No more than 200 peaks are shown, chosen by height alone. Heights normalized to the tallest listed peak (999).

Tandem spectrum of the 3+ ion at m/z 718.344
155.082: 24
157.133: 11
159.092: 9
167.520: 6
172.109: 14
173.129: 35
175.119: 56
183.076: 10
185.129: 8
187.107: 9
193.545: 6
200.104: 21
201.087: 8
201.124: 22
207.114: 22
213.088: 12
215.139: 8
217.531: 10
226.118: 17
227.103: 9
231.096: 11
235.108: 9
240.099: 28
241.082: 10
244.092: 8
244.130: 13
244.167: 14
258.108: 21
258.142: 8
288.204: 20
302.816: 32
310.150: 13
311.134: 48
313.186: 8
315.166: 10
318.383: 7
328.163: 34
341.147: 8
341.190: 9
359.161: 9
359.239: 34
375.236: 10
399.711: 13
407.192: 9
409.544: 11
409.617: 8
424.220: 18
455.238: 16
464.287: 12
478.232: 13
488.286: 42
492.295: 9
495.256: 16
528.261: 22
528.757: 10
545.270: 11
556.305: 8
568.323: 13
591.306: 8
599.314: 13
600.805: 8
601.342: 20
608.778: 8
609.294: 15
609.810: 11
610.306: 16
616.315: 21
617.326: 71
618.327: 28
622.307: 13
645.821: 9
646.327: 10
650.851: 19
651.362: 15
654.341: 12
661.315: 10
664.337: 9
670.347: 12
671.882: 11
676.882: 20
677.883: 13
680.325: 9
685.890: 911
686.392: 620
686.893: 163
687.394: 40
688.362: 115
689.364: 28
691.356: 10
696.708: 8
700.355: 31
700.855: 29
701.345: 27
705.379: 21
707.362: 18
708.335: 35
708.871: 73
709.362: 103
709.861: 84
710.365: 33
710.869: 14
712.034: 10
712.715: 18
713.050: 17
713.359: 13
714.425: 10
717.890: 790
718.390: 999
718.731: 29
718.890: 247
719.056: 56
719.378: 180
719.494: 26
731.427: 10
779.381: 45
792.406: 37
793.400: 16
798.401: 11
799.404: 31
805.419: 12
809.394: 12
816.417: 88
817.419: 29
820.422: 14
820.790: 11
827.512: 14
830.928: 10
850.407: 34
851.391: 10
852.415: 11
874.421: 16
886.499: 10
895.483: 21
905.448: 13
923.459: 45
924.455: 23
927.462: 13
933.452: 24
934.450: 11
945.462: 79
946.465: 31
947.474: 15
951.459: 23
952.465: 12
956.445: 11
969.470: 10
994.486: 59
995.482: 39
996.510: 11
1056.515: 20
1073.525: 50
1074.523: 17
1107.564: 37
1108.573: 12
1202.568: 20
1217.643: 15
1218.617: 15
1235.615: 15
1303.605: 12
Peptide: AYKDMVAATEQEQAEEALR
Match confidence: almost certain
Next best: none
Intensity explained: 17%; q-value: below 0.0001; Protein: Selenocysteine insertion sequence-binding protein 2-like (Secisbp2l, Q6A098); Taxon: Mus musculus; Observed mass: 2152.010 Da; Residues whose order the peaks leave open: A1-Y2, K3-D4, M5-V6
Peaks accounted for:
| m/z | ion |
|---|---|
| 175.119 | y1 |
| 288.204 | y2 |
| 359.239 | y3 |
| 488.286 | y4 |
| 617.326 | y5 |
| 688.362 | y6 |
| 816.417 | y7 |
| 945.462 | y8 |
| 1073.525 | y9 |
| 1202.568 | y10 |
| 1303.605 | y11 |
| 235.108 | b2 |
| 478.232 | b4 |
| 708.335 | b6 |
| 779.381 | b7 |
| 850.407 | b8 |
| 951.459 | b9 |
| 599.314 | y5-H2O |
| 670.347 | y6-H2O |
| 798.401 | y7-H2O |
| 799.404 | y7-NH3 |
| 399.711 | y7-H2O++ |
| 927.462 | y8-H2O |
| 1056.515 | y9-NH3 |
| 528.261 | y9-H2O++ |
| 528.757 | y9-NH3++ |
| 933.452 | b9-H2O |
| 207.114 | a2 |
| 923.459 | a9 |
| 226.118 | AAT-H2O internal |
| 244.130 | AAT internal |
| 407.192 | YKD internal |
| 618.327 | y5 iso1 |
| 689.364 | y6 iso1 |
| 817.419 | y7 iso1 |
| 924.455 | a9 iso1 |
| 934.450 | b9-H2O iso1 |
| 946.465 | y8 iso1 |
| 947.474 | y8 iso2 |
| 952.465 | b9 iso1 |
| 1074.523 | y9 iso1 |

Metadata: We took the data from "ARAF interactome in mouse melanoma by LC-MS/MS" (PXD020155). The sample is from Mus musculus. Conditions of this sample: strain: NRAS-mutated mouse melanoma cells; material: cultured melanoma cells; medium: HAM F-12 with 10% fetal bovine serum; extract: anti-ARAF immunoprecipitation, on-bead tryptic digest. Digest: trypsin. For these measurements the instrument was Q Exactive HF-X and fragmentation was done by HCD.